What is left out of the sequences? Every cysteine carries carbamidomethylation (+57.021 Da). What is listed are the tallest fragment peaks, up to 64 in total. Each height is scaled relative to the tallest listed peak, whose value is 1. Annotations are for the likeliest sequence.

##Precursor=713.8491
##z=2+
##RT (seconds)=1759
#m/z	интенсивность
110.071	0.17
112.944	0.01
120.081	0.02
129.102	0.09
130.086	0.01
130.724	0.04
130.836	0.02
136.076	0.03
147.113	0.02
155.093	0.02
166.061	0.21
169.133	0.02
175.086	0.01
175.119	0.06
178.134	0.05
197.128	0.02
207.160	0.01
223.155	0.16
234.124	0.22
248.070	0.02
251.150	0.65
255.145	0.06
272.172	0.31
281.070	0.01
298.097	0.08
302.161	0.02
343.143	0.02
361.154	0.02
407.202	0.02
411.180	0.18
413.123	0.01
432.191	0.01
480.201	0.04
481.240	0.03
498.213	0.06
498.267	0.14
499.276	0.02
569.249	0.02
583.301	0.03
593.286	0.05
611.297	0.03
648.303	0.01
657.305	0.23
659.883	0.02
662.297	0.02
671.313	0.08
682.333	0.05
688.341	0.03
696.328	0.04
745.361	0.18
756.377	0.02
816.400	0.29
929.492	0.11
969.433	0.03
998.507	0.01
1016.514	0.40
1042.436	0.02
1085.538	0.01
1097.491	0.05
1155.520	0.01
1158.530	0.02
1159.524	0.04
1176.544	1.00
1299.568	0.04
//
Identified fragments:
m/z 1176.544: y(10)
m/z 251.150: b(2)
m/z 1016.514: y(9)
m/z 272.172: y(2)
m/z 816.400: y(7)
m/z 657.305: y(11)(2+)
m/z 411.180: b(3)
m/z 745.361: y(6)
m/z 110.071: immonium H
m/z 223.155: a(2)
m/z 498.267: y(4)
m/z 929.492: y(8)
m/z 671.313: y(5)-17
m/z 298.097: internal-HC
m/z 498.213: b(4)
m/z 175.119: y(1)
m/z 255.145: y(2)-17
m/z 682.333: b(6)
m/z 593.286: b(5)-18
m/z 480.201: b(4)-18
m/z 1159.524: y(10)-17
m/z 611.297: b(5)
m/z 481.240: y(4)-17
m/z 583.301: a(5)
m/z 688.341: y(5)
m/z 1158.530: y(10)-18
m/z 361.154: internal-CSI
m/z 343.143: internal-CSI-18
m/z 248.070: internal-CS
m/z 1155.520: b(10)
m/z 648.303: y(11)-18(2+)
m/z 998.507: y(9)-18
m/z 432.191: internal-CSIA
Sequence: LHCSIAGW[Trp->Kynurenin]PEPR
Probability: 0.90
Modifications: oxidation to kynurenine on W8
Elemental formula: C62H95N19O18S
Error: +0.9 ppm
Intensity explained: 80%
Bonds covered: 10 of 11
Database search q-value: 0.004
Observed mass: 1425.684 Da
Order taken from the database: P9-E10

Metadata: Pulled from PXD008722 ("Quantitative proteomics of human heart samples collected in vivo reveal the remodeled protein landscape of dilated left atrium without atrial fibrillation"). The sample was sourced from Homo sapiens. Conditions of this sample: material: right atrium biopsy; clinical group: mitral valve regurgitation; fraction: 10. The protein sample was treated with trypsin for digestion. How were the spectra acquired? On Q Exactive, using HCD.